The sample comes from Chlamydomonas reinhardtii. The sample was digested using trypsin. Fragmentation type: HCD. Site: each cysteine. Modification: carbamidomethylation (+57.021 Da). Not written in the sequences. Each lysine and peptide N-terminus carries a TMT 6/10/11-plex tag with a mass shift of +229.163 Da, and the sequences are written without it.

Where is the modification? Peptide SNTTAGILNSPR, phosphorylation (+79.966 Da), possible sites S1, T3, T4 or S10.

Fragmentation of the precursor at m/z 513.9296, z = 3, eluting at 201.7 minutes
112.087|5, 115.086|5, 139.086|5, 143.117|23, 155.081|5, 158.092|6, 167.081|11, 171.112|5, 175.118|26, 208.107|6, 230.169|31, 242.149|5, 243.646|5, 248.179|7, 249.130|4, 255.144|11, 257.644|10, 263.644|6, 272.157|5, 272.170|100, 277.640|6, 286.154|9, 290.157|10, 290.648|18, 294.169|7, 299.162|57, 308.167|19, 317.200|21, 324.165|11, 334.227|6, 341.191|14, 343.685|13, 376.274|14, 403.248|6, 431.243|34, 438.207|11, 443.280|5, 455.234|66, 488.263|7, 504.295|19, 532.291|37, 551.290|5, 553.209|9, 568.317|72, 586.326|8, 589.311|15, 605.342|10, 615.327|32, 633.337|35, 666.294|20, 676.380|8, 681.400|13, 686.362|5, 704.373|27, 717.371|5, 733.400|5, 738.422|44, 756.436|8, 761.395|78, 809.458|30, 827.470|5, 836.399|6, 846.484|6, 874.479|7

S10 fits b4 at 633.337, b5 at 704.373 and b6 at 761.395; the alternative, T4, fails to. ion(s): b3 at 532.291, b4 at 633.337 and b6 at 761.395 | fits: S10 | does not fit: T3. A fit to b3 at 532.291, b4 at 633.337 and b6 at 761.395 is obtained with S10 and not with S1. S10 is the modified position, so the peptide reads SNTTAGILNS(ph)PR.

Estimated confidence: very strong
Ions assigned: 272.170 y2, 761.395 b6, 568.317 y5-H3PO4, 455.234 y4-H3PO4, 738.422 y7-H3PO4, 532.291 b3, 633.337 b4, 431.243 b2, 615.327 b4-H2O, 230.169 cleaved tag, 809.458 y8-H3PO4, 704.373 b5, 175.118 y1, 143.117 GI-CO internal, 317.200 b1, 666.294 y5, 504.295 a3, 341.191 y3-H3PO4, 681.400 y6-H3PO4, 255.144 y2-NH3, 605.342 a4, 553.209 y4, 676.380 a5, 874.479 b7, 836.399 y7, 846.484 a7, 158.092 y1-NH3, 403.248 a2, 686.362 b5-H2O, 171.112 GI internal, 733.400 a6, 112.087 immonium R-NH3, 242.149 AGI internal